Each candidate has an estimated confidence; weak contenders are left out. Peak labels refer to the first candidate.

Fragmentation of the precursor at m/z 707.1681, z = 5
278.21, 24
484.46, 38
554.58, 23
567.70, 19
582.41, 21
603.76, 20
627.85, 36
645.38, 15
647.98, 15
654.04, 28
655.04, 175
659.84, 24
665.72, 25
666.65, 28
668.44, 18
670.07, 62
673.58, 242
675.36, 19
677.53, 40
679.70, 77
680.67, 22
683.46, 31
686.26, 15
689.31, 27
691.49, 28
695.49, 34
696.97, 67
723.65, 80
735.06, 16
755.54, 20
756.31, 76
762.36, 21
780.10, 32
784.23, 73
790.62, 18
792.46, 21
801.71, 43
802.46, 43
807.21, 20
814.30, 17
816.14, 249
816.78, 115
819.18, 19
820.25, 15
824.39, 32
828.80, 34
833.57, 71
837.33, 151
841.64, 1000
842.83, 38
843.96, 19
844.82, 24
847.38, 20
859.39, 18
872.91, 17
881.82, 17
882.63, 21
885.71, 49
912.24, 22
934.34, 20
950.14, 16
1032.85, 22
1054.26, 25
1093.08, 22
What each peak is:
mz,ion
885.71,y16++
837.33,y23-H2O+++
723.65,b14-H2O++
816.78,b16-H2O++ or b16-NH3++
ID: GITGALELHLDKTNDAIADDEKNNTTLIHVN(deam)GK [0.60]; anything else [0.40]
Observed mass: 3530.804 Da

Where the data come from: Species listed for the study: Bathymodiolus thermophilus and Bathymodiolus azoricus. Sample details: material: gill tissue. Proteins were cut into peptides with trypsin. Fragment tolerance: 0.5 m/z.